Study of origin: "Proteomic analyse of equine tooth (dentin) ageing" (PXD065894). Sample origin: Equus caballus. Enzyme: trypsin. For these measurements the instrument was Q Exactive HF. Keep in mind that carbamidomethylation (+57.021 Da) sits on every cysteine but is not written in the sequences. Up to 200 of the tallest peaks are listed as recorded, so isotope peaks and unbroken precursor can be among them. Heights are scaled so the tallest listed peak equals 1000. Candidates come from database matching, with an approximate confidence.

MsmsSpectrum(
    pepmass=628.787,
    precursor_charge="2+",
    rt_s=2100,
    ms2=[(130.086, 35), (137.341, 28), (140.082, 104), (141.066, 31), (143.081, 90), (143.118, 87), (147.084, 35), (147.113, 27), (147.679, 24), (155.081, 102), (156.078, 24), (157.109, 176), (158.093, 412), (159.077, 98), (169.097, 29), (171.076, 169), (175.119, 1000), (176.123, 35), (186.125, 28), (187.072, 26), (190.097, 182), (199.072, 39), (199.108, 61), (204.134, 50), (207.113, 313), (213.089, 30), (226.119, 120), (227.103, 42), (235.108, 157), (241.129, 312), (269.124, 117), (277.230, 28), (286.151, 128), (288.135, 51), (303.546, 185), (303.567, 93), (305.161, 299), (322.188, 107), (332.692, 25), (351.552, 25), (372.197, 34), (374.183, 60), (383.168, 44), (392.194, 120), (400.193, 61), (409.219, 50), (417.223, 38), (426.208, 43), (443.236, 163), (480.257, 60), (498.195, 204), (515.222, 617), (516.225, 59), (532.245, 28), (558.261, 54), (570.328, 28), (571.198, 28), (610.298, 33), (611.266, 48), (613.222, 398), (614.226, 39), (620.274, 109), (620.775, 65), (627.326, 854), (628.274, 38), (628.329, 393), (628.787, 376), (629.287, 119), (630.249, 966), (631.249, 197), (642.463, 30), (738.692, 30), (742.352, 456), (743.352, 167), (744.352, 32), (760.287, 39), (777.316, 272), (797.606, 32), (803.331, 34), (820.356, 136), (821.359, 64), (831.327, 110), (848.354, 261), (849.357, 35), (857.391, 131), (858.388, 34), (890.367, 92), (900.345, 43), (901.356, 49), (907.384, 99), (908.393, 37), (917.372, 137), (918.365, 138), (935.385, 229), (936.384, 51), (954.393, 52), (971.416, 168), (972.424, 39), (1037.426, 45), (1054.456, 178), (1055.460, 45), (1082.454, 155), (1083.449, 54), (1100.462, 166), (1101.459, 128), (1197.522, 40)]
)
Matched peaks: 141.066 int(AS-H2O); 157.109 y1-H2O; 158.093 y1-NH3; 159.077 int(AS); 175.119 y1; 176.123 y1 iso1; 207.113 int(SF-CO); 235.108 int(SF); 269.124 b2-NH3; 286.151 b2; 305.161 y2-NH3; 322.188 y2; 372.197 a3; 383.168 b3-NH3; 392.194 y3-NH3; 400.193 b3; 409.219 y3; 480.257 y4; 498.195 b4-NH3; 515.222 b4; 516.225 b4 iso1; 610.298 y5-NH3; 613.222 b5-NH3; 614.226 b5-NH3 iso1; 620.274 prec-NH3^2; 620.775 prec-NH3^2 iso1; 628.787 prec^2; 629.287 prec^2 iso1; 742.352 y6; 743.352 y6 iso1; 744.352 y6 iso2; 760.287 b6-NH3; 777.316 b6; 820.356 a7; 821.359 a7 iso1; 831.327 b7-NH3; 848.354 b7; 849.357 b7 iso1; 907.384 a8; 908.393 a8 iso1; 917.372 b8-H2O; 918.365 b8-NH3; 935.385 b8; 936.384 b8 iso1; 954.393 y8-NH3; 971.416 y8; 972.424 y8 iso1; 1054.456 a9; 1055.460 a9 iso1; 1082.454 b9; 1083.449 b9 iso1; 1100.462 y9; 1101.459 y9 iso1
Best match: RENDDFASFR
Confidence: very strong, 99%
Modifications: none; Molecular formula: C53H77N17O19; Monoisotopic mass: 1255.5582 Da; Share of listed intensity explained: 61%; Protein: Histidine-rich glycoprotein (hrg, A0A915VF08); Location: 170-179; Protein's organism: Equus caballus; Neutral mass: 1255.559 Da; Order taken from the database: D5-F6